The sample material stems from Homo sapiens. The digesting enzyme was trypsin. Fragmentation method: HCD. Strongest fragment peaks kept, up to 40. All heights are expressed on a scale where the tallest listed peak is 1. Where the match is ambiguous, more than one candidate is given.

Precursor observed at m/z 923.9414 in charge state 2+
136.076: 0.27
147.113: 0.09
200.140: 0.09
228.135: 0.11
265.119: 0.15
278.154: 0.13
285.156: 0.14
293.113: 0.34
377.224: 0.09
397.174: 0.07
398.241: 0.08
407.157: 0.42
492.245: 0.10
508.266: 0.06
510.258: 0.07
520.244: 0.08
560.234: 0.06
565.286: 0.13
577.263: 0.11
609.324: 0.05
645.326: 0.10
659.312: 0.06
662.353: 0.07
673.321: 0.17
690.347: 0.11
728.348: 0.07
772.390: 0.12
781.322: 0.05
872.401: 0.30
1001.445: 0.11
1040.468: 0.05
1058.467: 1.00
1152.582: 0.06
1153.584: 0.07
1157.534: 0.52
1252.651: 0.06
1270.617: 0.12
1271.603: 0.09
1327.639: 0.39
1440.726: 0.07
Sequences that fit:
- YENLGLVGEGSYGMVMK (0.99)
Modifications: none
Molecular formula: C81H127N19O26S2
Monoisotopic mass: 1845.8641 Da
Precursor error: +2.2 ppm
Share of listed intensity explained: 88%
Bond coverage: 14 of 16
Protein match: Cyclin-dependent kinase-like 2 (CDKL2, Q92772)
Location: 4-20
Organism: Homo sapiens
Neutral mass: 1845.868 Da
Explained peaks:
imm Y 136.076
y1 147.113
int(NL-CO) 200.140
int(NL) 228.135
a2 265.119
y2 278.154
int(NLG) 285.156
b2 293.113
y3 377.224
int(NLGL) 398.241
b3 407.157
a4 492.245
y4 508.266
b4 520.244
b5-NH3 560.234
y5 565.286
b5 577.263
a6 662.353
b6-NH3 673.321
b6 690.347
y6 728.348
b7-NH3 772.390
y8 872.401
y9 1001.445
y10 1058.467
y11 1157.534
y12 1270.617
y13 1327.639
y14 1440.726